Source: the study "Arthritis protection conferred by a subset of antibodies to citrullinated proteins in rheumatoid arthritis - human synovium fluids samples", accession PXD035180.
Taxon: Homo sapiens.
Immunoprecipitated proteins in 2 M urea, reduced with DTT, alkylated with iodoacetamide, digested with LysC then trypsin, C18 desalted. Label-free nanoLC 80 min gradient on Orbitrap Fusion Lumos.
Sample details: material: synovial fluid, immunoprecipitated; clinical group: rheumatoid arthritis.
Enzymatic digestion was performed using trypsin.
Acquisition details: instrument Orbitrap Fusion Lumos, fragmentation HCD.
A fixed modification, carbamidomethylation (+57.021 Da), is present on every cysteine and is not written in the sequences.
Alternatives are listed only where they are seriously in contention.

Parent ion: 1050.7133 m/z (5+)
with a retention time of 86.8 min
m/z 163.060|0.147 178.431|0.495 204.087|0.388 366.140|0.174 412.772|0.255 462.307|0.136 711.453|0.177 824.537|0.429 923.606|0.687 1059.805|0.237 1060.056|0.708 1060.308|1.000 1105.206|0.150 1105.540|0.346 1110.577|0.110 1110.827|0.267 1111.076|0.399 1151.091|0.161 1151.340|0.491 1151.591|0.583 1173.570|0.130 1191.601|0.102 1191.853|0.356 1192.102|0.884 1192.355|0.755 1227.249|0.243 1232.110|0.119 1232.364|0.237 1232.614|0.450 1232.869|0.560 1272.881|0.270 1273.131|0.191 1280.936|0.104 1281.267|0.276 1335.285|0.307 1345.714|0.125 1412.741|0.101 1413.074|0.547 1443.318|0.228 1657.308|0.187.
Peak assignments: no ion series assigned
Match: unassigned
Neutral mass: 5248.530 Da